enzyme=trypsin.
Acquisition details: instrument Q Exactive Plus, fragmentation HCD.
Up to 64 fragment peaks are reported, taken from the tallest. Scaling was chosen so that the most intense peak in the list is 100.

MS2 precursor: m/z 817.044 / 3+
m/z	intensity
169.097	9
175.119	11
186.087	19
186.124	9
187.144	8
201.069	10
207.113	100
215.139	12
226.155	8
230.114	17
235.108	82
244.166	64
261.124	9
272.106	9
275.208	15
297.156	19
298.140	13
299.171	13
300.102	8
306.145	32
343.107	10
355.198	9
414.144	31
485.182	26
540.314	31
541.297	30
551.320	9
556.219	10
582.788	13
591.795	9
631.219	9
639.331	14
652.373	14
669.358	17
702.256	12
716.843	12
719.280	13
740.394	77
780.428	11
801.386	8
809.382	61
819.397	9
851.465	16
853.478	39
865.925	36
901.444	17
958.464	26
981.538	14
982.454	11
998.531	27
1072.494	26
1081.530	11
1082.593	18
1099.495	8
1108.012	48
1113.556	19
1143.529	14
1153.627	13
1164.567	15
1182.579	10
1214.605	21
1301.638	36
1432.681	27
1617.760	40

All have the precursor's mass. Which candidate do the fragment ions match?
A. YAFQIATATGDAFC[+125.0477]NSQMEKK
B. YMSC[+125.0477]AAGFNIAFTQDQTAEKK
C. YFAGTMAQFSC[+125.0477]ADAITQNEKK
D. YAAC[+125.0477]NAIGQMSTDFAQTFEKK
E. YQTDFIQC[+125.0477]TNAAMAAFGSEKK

D; YAAC[+125.0477]NAIGQMSTDFAQTFEKK. b and y ions matched: 4 for A, 2 for B, 4 for C, 22 for D and 2 for E.

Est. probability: 99%
Annotated peaks:
m/z 186.09: internal NA
m/z 207.11: a2
m/z 230.11: internal QT
m/z 235.11: b2
m/z 272.11: internal AC[+125.0477]-CO
m/z 275.21: y2
m/z 299.17: internal NAI
m/z 300.10: internal AC[+125.0477]
m/z 306.15: b3
m/z 343.11: internal C[+125.0477]N
m/z 414.14: internal AC[+125.0477]N
m/z 485.18: internal AAC[+125.0477]N
m/z 551.32: y4
m/z 631.22: b5-NH3
m/z 652.37: y5
m/z 702.26: b6-NH3
m/z 716.84: y12++
m/z 719.28: b6
m/z 780.43: y6
m/z 809.38: y14++
m/z 851.47: y7
m/z 865.93: y15++
m/z 901.44: y16++
m/z 958.46: y17++
m/z 998.53: y8
m/z 1072.49: y18++
m/z 1099.50: y19-NH3++
m/z 1108.01: y19++
m/z 1113.56: y9
m/z 1143.53: y20++
m/z 1214.61: y10
m/z 1301.64: y11
m/z 1432.68: y12
m/z 1617.76: y14